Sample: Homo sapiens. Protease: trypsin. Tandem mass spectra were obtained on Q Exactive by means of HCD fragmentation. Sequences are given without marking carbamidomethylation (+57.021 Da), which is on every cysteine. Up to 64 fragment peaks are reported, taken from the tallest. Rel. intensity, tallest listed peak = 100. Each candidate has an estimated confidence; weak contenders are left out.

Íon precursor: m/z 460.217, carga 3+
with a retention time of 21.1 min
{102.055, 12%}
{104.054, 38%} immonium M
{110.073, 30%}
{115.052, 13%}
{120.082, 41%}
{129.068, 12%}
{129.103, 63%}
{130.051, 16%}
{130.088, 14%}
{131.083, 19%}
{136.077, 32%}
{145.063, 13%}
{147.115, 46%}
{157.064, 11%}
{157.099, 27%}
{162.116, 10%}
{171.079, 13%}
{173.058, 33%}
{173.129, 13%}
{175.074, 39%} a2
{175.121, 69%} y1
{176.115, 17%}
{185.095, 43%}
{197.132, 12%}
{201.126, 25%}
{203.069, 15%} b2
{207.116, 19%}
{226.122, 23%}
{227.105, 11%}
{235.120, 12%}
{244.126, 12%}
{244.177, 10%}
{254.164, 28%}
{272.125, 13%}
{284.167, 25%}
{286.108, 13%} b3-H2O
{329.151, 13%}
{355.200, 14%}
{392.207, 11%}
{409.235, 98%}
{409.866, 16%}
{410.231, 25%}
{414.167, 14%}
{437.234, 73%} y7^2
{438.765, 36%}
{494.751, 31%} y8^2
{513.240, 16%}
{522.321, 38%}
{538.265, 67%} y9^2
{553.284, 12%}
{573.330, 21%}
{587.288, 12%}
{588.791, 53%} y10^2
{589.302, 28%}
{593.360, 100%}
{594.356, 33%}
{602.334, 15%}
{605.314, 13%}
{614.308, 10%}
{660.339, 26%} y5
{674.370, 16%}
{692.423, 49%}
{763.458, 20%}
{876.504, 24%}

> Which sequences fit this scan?
DSTSDGRPAWMR
Est. probability: 99%

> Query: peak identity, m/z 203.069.
Peak at m/z 203.069, assigned b2: the first 2 residues (DS), charge 1+.